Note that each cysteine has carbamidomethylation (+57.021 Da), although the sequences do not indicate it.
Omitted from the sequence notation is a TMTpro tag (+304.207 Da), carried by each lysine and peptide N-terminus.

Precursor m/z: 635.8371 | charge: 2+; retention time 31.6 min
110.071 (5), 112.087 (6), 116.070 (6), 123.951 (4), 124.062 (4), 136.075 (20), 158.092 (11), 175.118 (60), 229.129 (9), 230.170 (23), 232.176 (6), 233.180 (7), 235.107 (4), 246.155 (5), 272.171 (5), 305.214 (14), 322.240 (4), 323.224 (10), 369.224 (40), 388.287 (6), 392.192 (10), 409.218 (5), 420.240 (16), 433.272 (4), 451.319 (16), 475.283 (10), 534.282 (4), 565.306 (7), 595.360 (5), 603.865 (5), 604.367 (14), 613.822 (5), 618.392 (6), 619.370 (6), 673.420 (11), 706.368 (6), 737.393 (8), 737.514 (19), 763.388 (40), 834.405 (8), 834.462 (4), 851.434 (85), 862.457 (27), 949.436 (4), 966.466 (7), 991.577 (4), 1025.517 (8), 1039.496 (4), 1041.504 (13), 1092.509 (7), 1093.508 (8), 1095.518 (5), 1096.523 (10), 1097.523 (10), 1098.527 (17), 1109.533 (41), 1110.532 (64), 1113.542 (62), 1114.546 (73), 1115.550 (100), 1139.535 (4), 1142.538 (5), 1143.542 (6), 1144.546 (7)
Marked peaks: imm R-17 112.087, imm Y 136.075, y1-17 158.092, y1 175.118, y2-17 229.129, y2 246.155, whole tag 305.214, y3-17 392.192, y3 409.218, b1 420.240, b2 534.282, y5 565.306, b4 706.368, y7 737.393, b5 763.388, y8-17 834.405, a6 834.462, y8 851.434, b6 862.457, b7 1025.517
First choice: DNTAGVYAR, probability 0.99
Calculated monoisotopic mass: 1269.6638 Da
Precursor mass error: -3.3 ppm
Intensity explained: 34%
Cleavages seen: 7 of 8
From protein: Cadherin-11 (CDH11, P55287)
Position in protein: 548-556
Order not shown by the fragments: T3-A4

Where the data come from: Species: Homo sapiens. Proteins were proteolysed with trypsin. Tandem mass spectra were obtained on Orbitrap Exploris 480 by means of HCD fragmentation.